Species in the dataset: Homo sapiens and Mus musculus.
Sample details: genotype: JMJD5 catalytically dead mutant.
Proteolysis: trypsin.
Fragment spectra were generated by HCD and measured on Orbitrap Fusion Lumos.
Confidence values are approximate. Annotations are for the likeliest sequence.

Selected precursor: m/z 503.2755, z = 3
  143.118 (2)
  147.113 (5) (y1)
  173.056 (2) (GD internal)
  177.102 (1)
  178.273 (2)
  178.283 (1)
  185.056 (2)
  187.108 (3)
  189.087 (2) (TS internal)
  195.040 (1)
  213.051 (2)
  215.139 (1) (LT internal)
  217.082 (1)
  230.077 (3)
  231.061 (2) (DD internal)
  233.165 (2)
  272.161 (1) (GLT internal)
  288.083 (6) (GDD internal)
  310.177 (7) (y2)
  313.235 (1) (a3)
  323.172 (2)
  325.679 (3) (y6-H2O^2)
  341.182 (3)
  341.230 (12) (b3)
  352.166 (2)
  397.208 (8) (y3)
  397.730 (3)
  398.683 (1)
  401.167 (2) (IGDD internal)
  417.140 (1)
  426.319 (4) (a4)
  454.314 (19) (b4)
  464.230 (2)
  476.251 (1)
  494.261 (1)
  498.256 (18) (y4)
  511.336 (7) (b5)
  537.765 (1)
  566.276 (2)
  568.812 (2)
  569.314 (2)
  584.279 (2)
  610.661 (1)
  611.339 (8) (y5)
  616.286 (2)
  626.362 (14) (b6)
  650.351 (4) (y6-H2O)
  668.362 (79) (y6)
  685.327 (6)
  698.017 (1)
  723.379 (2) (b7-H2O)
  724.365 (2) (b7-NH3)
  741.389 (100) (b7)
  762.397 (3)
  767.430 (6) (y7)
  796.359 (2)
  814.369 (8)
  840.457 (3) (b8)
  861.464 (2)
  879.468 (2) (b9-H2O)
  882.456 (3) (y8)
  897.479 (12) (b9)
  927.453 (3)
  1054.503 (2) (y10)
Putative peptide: RALIGDDVGLTSYK (99%)
Modifications: none | Molecular formula: C66H110N18O22 | Calculated mass: 1506.8042 Da | Matched intensity: 82% | Bond coverage: 11 of 13 | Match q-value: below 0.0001 | Observed mass: 1506.805 Da